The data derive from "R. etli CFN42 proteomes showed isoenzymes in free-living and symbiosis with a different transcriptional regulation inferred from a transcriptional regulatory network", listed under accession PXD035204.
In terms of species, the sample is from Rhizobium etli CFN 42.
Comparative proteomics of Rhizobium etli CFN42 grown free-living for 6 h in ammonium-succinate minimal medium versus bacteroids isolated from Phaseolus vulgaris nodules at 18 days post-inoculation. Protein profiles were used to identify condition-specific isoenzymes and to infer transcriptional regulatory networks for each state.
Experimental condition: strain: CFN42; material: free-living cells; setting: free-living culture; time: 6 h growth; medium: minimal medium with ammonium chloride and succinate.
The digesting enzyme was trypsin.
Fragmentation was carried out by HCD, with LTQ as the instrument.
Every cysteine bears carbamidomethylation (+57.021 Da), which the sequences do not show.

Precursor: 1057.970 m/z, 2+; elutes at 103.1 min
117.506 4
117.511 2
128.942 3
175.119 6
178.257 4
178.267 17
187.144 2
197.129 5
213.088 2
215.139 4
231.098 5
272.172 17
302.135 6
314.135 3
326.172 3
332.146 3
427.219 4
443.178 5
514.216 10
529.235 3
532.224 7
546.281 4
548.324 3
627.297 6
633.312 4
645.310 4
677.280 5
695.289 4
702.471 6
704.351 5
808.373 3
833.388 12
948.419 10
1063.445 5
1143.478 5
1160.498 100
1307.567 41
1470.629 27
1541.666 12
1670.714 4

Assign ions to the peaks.
m/z 175.119: y1
m/z 187.144: a2
m/z 197.129: b2-H2O
m/z 213.088: internal PD
m/z 215.139: b2
m/z 231.098: internal TE
m/z 302.135: internal TEA
m/z 314.135: internal TET-H2O
m/z 326.172: b3-H2O
m/z 332.146: internal TET
m/z 427.219: b4-H2O
m/z 532.224: y9^2
m/z 546.281: y4
m/z 627.297: b6-H2O
m/z 633.312: y5
m/z 645.310: b6
m/z 704.351: y6
m/z 808.373: b7
m/z 833.388: y7
m/z 948.419: y8
m/z 1063.445: y9
m/z 1143.478: y10-NH3
m/z 1160.498: y10
m/z 1307.567: y11
m/z 1470.629: y12
m/z 1541.666: y13
m/z 1670.714: y14

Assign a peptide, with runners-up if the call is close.
- ITETEAYFPDDEASHSFR (confident)

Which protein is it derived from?
Putative 3-methyladenine DNA glycosylase (RHE_CH03355, Q2K4W8), residues 50 to 67.

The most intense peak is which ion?
The m/z 1160.498 peak is y10, meaning the last 10 residues (PDDEASHSFR), charge 1+.